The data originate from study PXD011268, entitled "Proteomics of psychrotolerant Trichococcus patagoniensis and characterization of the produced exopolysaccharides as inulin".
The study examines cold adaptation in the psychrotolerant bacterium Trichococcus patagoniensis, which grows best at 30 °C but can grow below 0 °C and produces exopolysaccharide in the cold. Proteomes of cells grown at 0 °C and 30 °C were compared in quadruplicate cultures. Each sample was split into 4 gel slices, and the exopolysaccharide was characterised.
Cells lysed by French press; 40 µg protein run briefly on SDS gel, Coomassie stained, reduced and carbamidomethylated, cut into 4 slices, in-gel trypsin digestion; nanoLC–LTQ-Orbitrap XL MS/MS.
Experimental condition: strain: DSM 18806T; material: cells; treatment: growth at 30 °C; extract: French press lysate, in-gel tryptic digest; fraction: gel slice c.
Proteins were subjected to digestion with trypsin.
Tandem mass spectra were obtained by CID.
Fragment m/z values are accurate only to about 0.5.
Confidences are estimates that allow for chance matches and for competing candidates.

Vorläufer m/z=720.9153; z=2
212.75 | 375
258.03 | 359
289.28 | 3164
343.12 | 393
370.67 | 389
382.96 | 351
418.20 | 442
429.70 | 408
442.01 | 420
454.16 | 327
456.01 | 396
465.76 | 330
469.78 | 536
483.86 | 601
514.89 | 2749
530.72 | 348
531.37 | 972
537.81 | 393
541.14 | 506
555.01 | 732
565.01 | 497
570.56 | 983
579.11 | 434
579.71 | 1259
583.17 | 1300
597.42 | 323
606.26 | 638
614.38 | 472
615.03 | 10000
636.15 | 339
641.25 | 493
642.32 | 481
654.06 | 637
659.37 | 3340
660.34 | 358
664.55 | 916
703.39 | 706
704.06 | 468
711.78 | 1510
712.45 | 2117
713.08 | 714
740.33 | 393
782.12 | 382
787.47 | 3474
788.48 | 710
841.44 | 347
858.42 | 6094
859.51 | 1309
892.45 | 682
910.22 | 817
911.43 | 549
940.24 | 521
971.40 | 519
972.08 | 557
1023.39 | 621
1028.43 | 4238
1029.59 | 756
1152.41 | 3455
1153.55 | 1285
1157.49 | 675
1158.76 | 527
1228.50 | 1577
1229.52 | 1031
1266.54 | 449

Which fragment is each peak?
- y2 +NR, 289.28
- y3 +E, 418.20
- y4 +L, 531.37
- y5 +Q, 659.37
- y6 +K, 787.47
- y7 +A, 858.42
- y7(2+), 429.70
- y8 +I, 971.40
- y9 +G, 1028.43
- y9(2+), 514.89
- y10 +E, 1157.49
- y10(2+), 579.71
- y11 +A, 1228.50
- y11(2+), 615.03
- y12(2+) +V, 664.55
- b6, 583.17
- b9 +AKQ, 910.22
- b10 +L, 1023.39
- b11 +E, 1152.41
- b12 +N, 1266.54
- y5-18, 641.25
- y7-17, 841.44
- b7-18, 636.15
- b9-18, 892.45
- precursor-18(2+), 711.78
- y5 isotope, 660.34
- y6 isotope, 788.48
- y7 isotope, 859.51
- y9 isotope, 1029.59
- b11 isotope, 1153.55
- y11 isotope, 1229.52

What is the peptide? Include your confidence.
LVAEGIAKQLENR
Posterior probability: 99%

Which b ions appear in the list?
b6, b9, b10, b11 and b12.

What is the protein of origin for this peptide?
Small ribosomal subunit protein uS3 (rpsC, A0A2T5IP89), residues 114 to 126.